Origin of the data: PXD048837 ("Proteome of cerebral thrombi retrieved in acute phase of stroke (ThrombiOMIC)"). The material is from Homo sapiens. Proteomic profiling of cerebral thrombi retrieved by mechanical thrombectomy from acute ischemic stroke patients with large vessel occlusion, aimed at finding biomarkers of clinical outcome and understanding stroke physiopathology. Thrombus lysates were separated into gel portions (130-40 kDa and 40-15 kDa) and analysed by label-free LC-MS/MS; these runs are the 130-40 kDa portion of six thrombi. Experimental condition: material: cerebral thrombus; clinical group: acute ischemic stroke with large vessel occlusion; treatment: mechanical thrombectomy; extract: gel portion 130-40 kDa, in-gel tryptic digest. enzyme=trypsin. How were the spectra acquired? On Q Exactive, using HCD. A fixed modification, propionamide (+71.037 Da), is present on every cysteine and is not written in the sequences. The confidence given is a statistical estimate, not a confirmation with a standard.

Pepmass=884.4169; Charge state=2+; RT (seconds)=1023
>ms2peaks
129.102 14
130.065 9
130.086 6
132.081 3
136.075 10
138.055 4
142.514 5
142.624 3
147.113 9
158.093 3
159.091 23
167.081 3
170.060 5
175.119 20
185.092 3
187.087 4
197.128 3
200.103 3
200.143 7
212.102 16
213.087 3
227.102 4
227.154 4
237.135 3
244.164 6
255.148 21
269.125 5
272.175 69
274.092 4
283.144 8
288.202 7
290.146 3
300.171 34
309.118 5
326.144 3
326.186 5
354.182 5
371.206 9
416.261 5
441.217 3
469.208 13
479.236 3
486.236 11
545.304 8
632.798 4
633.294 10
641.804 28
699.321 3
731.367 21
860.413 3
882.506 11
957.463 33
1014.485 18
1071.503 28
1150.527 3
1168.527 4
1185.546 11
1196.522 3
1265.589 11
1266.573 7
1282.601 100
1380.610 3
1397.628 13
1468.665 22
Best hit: WLADPNGGPEGEEQIR - 0.99
Modifications: none; Chemical formula: C76H114N22O27; Error: -1.8 ppm; Intensity explained: 72%; Bonds covered: 13 of 15; Species: Homo sapiens; Specificity: one end was not made by the enzyme; Order taken from the database: W1-L2, G11-E12
Peak identities: y1-NH3 = 158.093, immonium W = 159.091, y1 = 175.119, int DP-CO = 185.092, int PN = 212.102, int DP = 213.087, int PE = 227.102, int PNG = 269.125, a2 = 272.175, y2 = 288.202, b2 = 300.171, int PNGG = 326.144, b3 = 371.206, y3 = 416.261, y8(2+) = 479.236, b4 = 486.236, y4 = 545.304, y12-H2O(2+) = 632.798, y12-NH3(2+) = 633.294, y12(2+) = 641.804, y13(2+) = 699.321, y6 = 731.367, y7 = 860.413, y8 = 957.463, y9 = 1014.485, y10 = 1071.503, y11-NH3 = 1168.527, y11 = 1185.546, y12 = 1282.601, y13-NH3 = 1380.610, y13 = 1397.628, y14 = 1468.665